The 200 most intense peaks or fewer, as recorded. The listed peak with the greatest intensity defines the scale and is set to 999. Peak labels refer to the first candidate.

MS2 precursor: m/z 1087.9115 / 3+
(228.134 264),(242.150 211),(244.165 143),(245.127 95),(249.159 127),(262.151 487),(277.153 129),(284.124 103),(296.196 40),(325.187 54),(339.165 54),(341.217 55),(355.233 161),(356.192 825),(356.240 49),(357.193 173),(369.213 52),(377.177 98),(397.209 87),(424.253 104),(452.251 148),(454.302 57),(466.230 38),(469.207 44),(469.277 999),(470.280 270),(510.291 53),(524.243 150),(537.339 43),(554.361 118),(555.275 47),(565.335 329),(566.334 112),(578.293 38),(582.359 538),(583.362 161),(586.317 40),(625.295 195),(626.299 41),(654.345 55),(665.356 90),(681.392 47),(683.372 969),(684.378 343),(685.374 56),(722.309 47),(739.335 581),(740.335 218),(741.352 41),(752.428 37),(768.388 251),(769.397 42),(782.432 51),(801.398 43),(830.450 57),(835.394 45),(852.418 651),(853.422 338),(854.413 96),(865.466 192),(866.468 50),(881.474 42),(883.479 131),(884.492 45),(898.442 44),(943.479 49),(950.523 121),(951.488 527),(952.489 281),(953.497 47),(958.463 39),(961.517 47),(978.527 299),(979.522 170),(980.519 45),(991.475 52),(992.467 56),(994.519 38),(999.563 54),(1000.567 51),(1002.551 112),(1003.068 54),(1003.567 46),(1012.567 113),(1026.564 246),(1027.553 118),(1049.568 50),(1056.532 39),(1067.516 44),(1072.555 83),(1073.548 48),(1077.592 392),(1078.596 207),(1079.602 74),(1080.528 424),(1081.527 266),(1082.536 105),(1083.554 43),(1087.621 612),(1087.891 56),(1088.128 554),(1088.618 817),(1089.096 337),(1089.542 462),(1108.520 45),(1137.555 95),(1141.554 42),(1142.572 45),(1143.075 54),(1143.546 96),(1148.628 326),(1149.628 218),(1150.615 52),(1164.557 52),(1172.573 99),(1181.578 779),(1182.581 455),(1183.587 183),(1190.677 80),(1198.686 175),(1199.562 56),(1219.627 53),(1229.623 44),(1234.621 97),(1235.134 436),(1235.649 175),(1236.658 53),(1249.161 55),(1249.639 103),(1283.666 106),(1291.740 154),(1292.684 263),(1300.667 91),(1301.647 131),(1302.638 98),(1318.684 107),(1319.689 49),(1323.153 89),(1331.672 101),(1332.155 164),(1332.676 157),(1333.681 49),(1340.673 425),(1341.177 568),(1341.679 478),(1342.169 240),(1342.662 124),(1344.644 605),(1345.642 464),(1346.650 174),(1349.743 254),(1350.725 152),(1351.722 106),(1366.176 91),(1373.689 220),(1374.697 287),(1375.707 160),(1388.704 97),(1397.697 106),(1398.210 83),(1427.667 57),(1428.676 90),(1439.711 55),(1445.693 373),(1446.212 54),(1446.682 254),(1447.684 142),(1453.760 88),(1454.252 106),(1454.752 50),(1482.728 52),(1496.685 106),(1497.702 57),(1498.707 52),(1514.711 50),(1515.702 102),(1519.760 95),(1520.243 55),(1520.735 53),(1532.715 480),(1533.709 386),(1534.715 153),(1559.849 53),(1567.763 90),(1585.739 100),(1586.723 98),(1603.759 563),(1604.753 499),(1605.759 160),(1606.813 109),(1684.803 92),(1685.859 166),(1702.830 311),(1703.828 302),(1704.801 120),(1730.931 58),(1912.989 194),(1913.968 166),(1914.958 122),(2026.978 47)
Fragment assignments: b2 = 228.13 | int LQ = 242.15 | y2-NH3 = 245.13 | y2 = 262.15 | int PDA = 284.12 | int NPI = 325.19 | b3-NH3 = 339.17 | int LQL = 355.23 | b3 = 356.19 | b3 M+1 = 357.19 | y3 = 377.18 | int LPDA = 397.21 | int NPIV = 424.25 | b4-NH3 = 452.25 | b4 = 469.28 | b4 M+1 = 470.28 | y4 = 524.24 | a5 = 554.36 | b5-NH3 = 565.34 | b5-NH3 M+1 = 566.33 | b5 = 582.36 | b5 M+1 = 583.36 | y5 = 625.30 | y5 M+1 = 626.30 | int PDAIKE = 654.35 | y6-NH3 = 722.31 | y6 = 739.34 | y6 M+1 = 740.34 | y7-NH3 = 835.39 | y7 = 852.42 | y7 M+1 = 853.42 | b18-H2O++ = 950.52 | y8 = 951.49 | y8 M+1 = 952.49 | y8 M+2 = 953.50 | y9 = 1080.53 | y9 M+1 = 1081.53 | y9 M+2 = 1082.54 | y20++ = 1142.57 | y20++ M+1 = 1143.08 | y10-NH3 = 1164.56 | y10 = 1181.58 | y10 M+1 = 1182.58 | y10 M+2 = 1183.59 | y22++ = 1234.62 | y24-H2O++ = 1331.67 | y24-NH3++ = 1332.16 | y24++ = 1340.67 | y24++ M+1 = 1341.18 | y24++ M+2 = 1341.68 | y24++ M+3 = 1342.17 | y11 = 1344.64 | y11 M+1 = 1345.64 | y11 M+2 = 1346.65 | b12 = 1349.74 | y25-NH3++ = 1388.70 | y12-H2O = 1427.67 | y12-NH3 = 1428.68 | y12 = 1445.69 | y26++ = 1453.76 | y26++ M+1 = 1454.25 | y26++ M+2 = 1454.75 | y13-H2O = 1514.71 | y13-NH3 = 1515.70 | y13 = 1532.72 | y13 M+1 = 1533.71 | y13 M+2 = 1534.72 | y14-H2O = 1585.74 | y14-NH3 = 1586.72 | y14 = 1603.76 | y14 M+1 = 1604.75 | y14 M+2 = 1605.76 | y15-H2O = 1684.80 | y15 = 1702.83 | y15 M+1 = 1703.83
Sequence: NLQLLPDAIKENPIVASTYTEVINTFDSR
Confidence: 90%
Molecular formula: C145H233N37O48; Mass error: +6.1 ppm; Explained intensity: 54%; Cleavages seen: 21 of 28; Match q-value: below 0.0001; Protein: Vitellogenin domain-containing protein (A0A7M7GF21); Species: Nasonia vitripennis; Precursor neutral mass: 3260.713 Da; Order not shown by the fragments: N1-L2, P6-D7, A8-I9, K10-N12, P13-I14, S28-R29

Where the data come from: The sample was obtained from Nasonia vitripennis. Protein cleavage by trypsin. The peptides were measured on Q Exactive HF.